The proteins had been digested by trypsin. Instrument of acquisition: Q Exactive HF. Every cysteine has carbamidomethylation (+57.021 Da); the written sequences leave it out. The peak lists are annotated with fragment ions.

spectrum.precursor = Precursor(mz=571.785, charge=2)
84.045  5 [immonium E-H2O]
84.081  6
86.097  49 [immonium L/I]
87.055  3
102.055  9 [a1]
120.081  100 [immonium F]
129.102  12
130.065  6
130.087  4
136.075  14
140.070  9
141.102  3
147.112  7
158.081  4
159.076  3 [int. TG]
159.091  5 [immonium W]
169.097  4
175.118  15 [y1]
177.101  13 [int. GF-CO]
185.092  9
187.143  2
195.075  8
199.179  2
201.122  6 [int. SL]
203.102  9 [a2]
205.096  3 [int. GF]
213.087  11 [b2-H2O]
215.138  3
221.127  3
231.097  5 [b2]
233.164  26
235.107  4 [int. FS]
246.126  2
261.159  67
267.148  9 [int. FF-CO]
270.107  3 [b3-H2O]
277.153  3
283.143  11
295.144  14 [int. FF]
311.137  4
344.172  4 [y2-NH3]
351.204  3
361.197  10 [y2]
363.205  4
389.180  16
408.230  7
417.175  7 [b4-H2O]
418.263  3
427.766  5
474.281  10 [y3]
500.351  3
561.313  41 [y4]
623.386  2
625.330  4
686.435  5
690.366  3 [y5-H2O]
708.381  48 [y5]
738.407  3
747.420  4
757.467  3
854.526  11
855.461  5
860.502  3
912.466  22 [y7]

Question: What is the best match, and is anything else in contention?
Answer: ETGFFSLWR
Conf.: secure, 99%